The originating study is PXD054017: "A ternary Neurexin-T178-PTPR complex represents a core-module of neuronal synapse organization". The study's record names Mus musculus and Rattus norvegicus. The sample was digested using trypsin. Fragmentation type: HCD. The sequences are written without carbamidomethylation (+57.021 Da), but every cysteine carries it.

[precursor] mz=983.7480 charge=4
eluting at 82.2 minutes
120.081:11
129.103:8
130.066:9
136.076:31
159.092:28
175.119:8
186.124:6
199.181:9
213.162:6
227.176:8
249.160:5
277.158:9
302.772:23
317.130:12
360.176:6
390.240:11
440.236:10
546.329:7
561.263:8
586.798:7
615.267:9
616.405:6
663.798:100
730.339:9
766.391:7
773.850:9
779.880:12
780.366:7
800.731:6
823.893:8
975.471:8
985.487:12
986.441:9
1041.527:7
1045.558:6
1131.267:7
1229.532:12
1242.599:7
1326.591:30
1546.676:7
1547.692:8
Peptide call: DPYGKPVDLWACGVILYILLVGYPPFWDEDQHR
Match confidence: fairly confident, 90%
Close rivals: none
Molecular formula: C187H267N43O49S
Bond coverage: 10 of 32
Order not shown by the fragments: D1-K5, P6-L9, W10-A11, C12-G13, I15-V21, G22-Y23, P25-D30, Q31-H32
Peaks accounted for:
- y1, 175.119
- y3, 440.236
- y9, 1229.532
- y9(2+), 615.267
- y10, 1326.591
- y10(2+), 663.798
- y12, 1546.676
- y12(2+), 773.850
- b5, 561.263
- b9, 985.487
- b11, 1242.599
- b13(2+), 730.339
- b14(2+), 779.880
- GK internal, 186.124
- IL-28 internal, 199.181
- VI internal, 213.162
- IL internal, 227.176
- LY-28 internal, 249.160
- LY internal, 277.158
- CGV internal, 317.130
- ILY internal, 390.240
- immonium F, 120.081
- immonium Y, 136.076
- immonium W, 159.092
- y12 13C, 1547.692